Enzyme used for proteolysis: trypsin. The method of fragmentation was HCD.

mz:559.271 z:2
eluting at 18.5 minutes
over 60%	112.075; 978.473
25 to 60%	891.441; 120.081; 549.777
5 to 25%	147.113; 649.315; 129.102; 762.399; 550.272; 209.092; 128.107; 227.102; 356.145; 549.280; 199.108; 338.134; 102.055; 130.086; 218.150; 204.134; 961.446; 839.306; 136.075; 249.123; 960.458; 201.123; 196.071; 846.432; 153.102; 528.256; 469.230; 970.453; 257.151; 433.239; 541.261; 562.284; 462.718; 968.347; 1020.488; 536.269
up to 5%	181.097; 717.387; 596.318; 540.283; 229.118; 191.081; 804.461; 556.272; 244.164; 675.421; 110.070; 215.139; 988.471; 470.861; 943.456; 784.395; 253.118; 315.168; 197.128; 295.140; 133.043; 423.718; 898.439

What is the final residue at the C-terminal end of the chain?
Lysine (K)

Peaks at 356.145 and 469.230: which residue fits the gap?
Difference 113.085, in line with leucine or isoleucine (L/I) (residue mass 113.084).

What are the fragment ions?
147.11 y1 +K; 218.15 y2 +A; 433.24 y4 +NT; 562.28 y5 +E; 649.32 y6 +S; 762.40 y7 +L; 891.44 y8 +E; 978.47 y9 +S; 227.10 b2 +(ac)-PS; 356.15 b3 +E; 469.23 b4 +L; 129.10 y1-18; 130.09 y1-17; 201.12 y2-17; 960.46 y9-18; 961.45 y9-17; 209.09 b2-18; 338.13 b3-18; 112.08 a1; 199.11 a2; 550.27 parent-18(2+); 102.06 imm(E)

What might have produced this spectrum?
(ac)-PSELSENTAK
Est. probability: 99%
Other possibilities: none

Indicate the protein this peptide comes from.
Aldehyde dehydrogenase family 3 member A2 (ALDH3A2, P51648), residues 136 to 145.

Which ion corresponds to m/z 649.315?
Ion y6 is the peak at m/z 649.315: the last 6 residues (SENTAK), charge 1+.

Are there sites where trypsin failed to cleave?
None present.